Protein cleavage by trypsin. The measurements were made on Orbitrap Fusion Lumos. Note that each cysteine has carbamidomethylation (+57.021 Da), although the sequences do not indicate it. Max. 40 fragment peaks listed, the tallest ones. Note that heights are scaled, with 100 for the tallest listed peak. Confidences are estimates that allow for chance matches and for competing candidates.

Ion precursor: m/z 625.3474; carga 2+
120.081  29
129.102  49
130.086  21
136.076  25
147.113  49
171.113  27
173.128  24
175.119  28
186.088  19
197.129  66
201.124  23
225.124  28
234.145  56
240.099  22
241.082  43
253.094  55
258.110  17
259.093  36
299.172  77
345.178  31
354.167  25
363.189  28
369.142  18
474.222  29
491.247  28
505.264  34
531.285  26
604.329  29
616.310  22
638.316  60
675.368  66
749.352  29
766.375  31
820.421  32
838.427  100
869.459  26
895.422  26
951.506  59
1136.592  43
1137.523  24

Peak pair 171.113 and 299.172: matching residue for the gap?
The two peaks differ by 128.059; this matches glutamine (Q), residue mass 128.059.

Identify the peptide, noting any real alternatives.
IGQLYAVAEASK (prob. 95%)

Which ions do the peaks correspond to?
147.11 (y1) | 234.15 (y2) | 505.26 (y5) | 604.33 (y6) | 675.37 (y7) | 838.43 (y8) | 951.51 (y9) | 1136.59 (y11) | 171.11 (b2) | 299.17 (b3) | 129.10 (y1-H2O) | 130.09 (y1-NH3) | 820.42 (y8-H2O) | 531.29 (y10-H2O(2+)) | 186.09 (internal-GQ) | 136.08 (immonium Y)

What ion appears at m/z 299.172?
m/z 299.172 is identified as b3, representing the first 3 residues (IGQ), charge 1+.

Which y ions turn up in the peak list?
y1, y2, y5, y6, y7, y8, y9 and y11.